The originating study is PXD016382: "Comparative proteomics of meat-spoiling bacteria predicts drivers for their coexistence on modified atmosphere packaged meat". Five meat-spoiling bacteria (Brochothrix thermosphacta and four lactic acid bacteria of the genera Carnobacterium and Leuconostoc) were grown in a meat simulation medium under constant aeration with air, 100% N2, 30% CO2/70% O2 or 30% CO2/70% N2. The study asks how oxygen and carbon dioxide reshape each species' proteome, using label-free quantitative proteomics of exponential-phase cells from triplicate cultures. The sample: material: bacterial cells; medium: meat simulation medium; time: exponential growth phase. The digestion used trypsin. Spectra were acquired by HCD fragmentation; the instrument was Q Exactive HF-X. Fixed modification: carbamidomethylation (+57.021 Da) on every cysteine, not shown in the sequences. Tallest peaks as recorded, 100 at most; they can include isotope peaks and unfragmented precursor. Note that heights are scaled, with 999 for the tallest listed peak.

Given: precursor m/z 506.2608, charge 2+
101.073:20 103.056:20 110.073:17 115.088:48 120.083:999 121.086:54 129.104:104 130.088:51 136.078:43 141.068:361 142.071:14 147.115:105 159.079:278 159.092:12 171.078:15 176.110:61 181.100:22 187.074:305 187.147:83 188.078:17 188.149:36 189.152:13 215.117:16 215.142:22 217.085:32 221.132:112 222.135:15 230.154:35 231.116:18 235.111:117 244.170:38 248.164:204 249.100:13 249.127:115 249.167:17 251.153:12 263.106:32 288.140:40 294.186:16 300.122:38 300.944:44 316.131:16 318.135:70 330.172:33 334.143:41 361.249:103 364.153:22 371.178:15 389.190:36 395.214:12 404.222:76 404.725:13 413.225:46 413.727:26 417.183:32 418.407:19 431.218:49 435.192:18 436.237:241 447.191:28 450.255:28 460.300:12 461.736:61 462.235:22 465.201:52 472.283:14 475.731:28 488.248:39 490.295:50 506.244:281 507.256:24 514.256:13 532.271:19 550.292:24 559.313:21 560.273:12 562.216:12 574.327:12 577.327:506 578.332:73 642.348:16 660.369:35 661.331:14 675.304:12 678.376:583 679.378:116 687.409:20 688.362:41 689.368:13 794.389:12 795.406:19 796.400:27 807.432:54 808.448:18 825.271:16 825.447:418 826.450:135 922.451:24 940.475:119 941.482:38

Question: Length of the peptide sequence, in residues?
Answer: It has 9 residues.

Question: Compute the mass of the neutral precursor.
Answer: From (m/z − 1.00728) × 2 we get 1010.507 Da.

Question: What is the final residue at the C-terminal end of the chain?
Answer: K, lysine.

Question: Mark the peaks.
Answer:
| m/z | ion |
|---|---|
| 147.115 | y1 |
| 248.164 | y2 |
| 361.249 | y3 |
| 490.295 | y4 |
| 577.327 | y5 |
| 678.376 | y6 |
| 825.447 | y7 |
| 413.225 | y7 2+ |
| 940.475 | y8 |
| 187.074 | b2 |
| 334.143 | b3 |
| 435.192 | b4 |
| 129.104 | y1-H2O |
| 130.088 | y1-NH3 |
| 230.154 | y2-H2O |
| 472.283 | y4-H2O |
| 559.313 | y5-H2O |
| 660.369 | y6-H2O |
| 807.432 | y7-H2O |
| 404.222 | y7-H2O 2+ |
| 461.736 | y8-H2O 2+ |
| 316.131 | b3-H2O |
| 417.183 | b4-H2O |
| 159.079 | a2 |
| 187.147 | IT-CO internal |
| 215.142 | IT internal |
| 217.085 | SE internal |
| 221.132 | FT-CO internal |
| 231.116 | FT-H2O internal |
| 235.111 | DF-CO internal |
| 249.127 | FT internal |
| 263.106 | DF internal |
| 300.122 | TSE-H2O internal |
| 318.135 | TSE internal |
| 330.172 | SEI internal |
| 364.153 | DFT internal |
| 431.218 | TSEI internal |
| 465.201 | FTSE internal |
| 120.083 | imm F |
| 121.086 | imm F iso1 |
| 188.078 | b2 iso1 |
| 222.135 | FT-CO internal iso1 |
| 249.167 | y2 iso1 |
| 404.725 | y7-H2O 2+ iso1 |
| 413.727 | y7 2+ iso1 |
| 462.235 | y8-H2O 2+ iso1 |
| 578.332 | y5 iso1 |
| 679.378 | y6 iso1 |
| 826.450 | y7 iso1 |
| 941.482 | y8 iso1 |

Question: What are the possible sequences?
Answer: ADFTSEITK (99%)

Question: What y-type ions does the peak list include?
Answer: y1, y2, y3, y4, y5, y6, y7 and y8.

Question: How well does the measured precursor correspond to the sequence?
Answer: We calculate m/z 506.2533, so the error is +14.8 ppm.

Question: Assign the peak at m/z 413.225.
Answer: Peak at m/z 413.225, assigned y7 2+: the last 7 residues (FTSEITK), charge 2+.

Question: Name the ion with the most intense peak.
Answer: Identity of m/z 120.083: imm F - the immonium ion of phenylalanine.